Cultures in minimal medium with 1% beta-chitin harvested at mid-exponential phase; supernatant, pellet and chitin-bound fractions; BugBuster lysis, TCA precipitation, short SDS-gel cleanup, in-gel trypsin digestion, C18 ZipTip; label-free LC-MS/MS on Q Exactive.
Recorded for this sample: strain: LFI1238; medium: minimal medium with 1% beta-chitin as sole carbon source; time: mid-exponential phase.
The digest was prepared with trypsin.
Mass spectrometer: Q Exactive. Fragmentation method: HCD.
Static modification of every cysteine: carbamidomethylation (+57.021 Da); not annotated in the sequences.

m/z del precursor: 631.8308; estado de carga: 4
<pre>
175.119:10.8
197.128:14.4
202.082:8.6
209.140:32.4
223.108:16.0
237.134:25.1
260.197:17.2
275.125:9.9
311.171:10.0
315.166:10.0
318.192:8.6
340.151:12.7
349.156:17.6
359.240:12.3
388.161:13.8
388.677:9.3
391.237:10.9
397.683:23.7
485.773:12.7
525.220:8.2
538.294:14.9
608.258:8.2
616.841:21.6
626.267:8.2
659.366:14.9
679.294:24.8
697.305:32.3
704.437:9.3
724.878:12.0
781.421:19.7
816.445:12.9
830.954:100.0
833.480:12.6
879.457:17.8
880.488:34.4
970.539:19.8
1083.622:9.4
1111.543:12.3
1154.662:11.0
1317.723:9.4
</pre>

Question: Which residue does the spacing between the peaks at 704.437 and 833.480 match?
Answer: Subtraction gives 129.043, which matches the residue mass of glutamate (E) (129.043).

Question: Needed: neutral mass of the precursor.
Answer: With 1.00728 as the proton mass, (m/z − 1.00728) × 4 = 2523.294 Da.

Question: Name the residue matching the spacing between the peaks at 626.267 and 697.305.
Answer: The spacing comes out at 71.038. That corresponds to alanine (A), residue mass 71.037.

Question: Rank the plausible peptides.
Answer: SYHHTAPVNSLYALHESLLMLK (99%)

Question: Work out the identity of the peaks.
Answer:
260.197,y2
391.237,y3
704.437,y6
833.480,y7
970.539,y8
485.773,y8(2+)
1083.622,y9
1154.662,y10
1317.723,y11
659.366,y11(2+)
816.445,y14(2+)
388.161,b3
525.220,b4
626.267,b5
697.305,b6
349.156,b6(2+)
397.683,b7(2+)
608.258,b5-18
679.294,b6-18
340.151,b6-18(2+)
388.677,b7-18(2+)
223.108,a2
197.128,internal PV
202.082,internal NS
275.125,internal HH
311.171,internal PVN
315.166,internal NSL

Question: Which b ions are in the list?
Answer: b3, b4, b5, b6 and b7.

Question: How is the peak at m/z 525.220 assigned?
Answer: The peak at m/z 525.220 is b4: the first 4 residues (SYHH), charge 1+.

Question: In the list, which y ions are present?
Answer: y2, y3, y6, y7, y8, y9, y10, y11 and y14.